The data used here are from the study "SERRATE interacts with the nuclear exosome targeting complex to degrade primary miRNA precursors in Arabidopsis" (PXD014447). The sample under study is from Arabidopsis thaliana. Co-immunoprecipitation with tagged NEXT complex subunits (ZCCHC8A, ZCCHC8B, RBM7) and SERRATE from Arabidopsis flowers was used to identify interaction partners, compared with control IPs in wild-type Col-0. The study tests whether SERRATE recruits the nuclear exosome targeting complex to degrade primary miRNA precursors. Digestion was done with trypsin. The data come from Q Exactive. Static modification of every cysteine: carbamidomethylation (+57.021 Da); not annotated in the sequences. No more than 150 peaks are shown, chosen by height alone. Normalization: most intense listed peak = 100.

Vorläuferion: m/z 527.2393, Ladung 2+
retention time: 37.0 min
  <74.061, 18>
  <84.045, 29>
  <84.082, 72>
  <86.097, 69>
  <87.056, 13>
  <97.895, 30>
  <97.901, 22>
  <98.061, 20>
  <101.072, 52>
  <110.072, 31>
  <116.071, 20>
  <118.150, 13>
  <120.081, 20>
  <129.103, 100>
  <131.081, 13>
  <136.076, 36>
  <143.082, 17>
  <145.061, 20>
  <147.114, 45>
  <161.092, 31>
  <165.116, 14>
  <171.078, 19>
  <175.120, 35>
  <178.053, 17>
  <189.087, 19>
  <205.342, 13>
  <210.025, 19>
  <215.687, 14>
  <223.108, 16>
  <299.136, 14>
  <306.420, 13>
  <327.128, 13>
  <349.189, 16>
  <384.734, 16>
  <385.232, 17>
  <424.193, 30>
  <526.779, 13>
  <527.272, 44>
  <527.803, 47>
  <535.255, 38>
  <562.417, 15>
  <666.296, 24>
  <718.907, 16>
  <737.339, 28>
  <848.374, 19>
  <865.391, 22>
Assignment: STQAMGEAMK [almost certain, 99%]
Chemical formula: C41H72N12O16S2
Calculated mass: 1052.4631 Da
Mass error: +0.9 ppm
Order not fixed by the main ion series: S1-T2, G6-E7, A8-M9
Peak labels: 147.114 (y1) | 349.189 (y3) | 535.255 (y5) | 666.296 (y6) | 737.339 (y7) | 865.391 (y8) | 189.087 (b2) | 129.103 (y1-H2O) | 424.193 (y8-H2O²⁺) | 171.078 (b2-H2O) | 299.136 (b3-H2O) | 161.092 (a2) | 74.061 (Imm-T) | 84.045 (Imm-E-H2O) | 84.082 (Imm-K-NH3) | 101.072 (Imm-Q)